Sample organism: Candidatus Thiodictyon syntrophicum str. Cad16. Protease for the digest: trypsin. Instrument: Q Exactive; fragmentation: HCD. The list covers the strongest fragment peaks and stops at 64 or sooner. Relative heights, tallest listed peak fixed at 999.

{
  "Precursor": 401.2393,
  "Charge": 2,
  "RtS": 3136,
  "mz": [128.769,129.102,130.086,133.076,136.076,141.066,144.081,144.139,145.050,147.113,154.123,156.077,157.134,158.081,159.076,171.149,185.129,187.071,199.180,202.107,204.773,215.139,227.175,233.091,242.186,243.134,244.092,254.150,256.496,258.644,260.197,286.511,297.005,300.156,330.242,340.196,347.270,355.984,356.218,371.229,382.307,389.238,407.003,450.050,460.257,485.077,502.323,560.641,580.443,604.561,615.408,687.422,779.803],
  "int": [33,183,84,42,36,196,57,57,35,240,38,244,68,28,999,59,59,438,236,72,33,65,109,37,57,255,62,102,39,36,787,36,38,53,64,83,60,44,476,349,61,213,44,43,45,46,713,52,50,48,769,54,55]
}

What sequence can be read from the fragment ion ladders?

At charge 2+, a precursor m/z of 401.2393 gives a neutral mass of 800.464 Da.

y ladder (C-terminus first), start = water + proton (19.018):
y1 147.113: +128.095 = K
y2 260.197: +113.084 = L/I
y3 389.238: +129.041 = E
y4 502.323: +113.085 = L/I
y5 615.408: +113.085 = L/I
Delta (MH+ - last y): 186.06 = maybe W, or A + D, or E + G; order not shown

From the N-terminus, the b series, with one proton (1.007) as its origin:
b ion 187.071: +186.064 = maybe W, or A + D, or E + G; order not shown
b ion 300.156: +113.085 = L/I

These steps get as far as {186.064}LLELK, leaving the gaps open. L = Leu or Ile.

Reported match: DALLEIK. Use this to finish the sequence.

- DA: calculated 186.064, observed 186.064
Total: 800.464 Da calculated, 800.464 Da from the precursor.

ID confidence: high
Fragment matches: 159.08 [a2], 260.20 [y2], 615.41 [y5], 502.32 [y4], 356.22 [int LLE], 187.07 [b2], 371.23 [y3-H2O], 243.13 [int LE], 147.11 [y1], 199.18 [int LL-CO], 389.24 [y3], 129.10 [y1-H2O], 227.18 [int LL], 130.09 [y1-NH3], 157.13 [int AL-CO], 215.14 [int LE-CO], 185.13 [int AL], 242.19 [y2-H2O], 300.16 [b3]